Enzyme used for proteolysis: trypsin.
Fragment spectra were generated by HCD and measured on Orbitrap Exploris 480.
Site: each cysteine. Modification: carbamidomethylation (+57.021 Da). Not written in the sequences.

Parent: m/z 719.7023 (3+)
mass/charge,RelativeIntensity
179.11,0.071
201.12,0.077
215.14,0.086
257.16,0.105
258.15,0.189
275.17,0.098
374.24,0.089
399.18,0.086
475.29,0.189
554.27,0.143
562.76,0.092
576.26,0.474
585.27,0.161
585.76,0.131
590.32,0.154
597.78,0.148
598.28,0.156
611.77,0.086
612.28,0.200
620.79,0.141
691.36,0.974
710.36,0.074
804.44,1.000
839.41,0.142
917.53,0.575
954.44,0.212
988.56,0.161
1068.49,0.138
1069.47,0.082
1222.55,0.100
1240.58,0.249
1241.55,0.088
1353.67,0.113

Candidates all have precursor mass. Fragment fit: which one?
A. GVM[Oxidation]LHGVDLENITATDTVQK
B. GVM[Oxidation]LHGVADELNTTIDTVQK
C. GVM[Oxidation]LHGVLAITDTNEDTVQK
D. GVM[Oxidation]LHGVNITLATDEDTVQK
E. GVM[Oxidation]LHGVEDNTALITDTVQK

E fits best. Matched ions (b and y): 7 for A, 8 for B, 6 for C, 6 for D and 17 for E.

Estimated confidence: 99%
Explained peaks: {"804.44": "y7", "691.36": "y6", "917.53": "y8", "576.26": "b11-H2O++", "1240.58": "b12", "954.44": "b9", "612.28": "b12-NH3++", "475.29": "y4", "258.15": "y2-NH3", "585.27": "b11++", "988.56": "y9", "590.32": "y5", "554.27": "b5", "839.41": "b8", "620.79": "b12++", "1068.49": "b10", "1353.67": "b13", "257.16": "y2-H2O", "1222.55": "b12-H2O", "275.17": "y2", "374.24": "y3", "611.77": "b12-H2O++", "215.14": "internal-IT", "201.12": "internal-TV", "710.36": "b7"}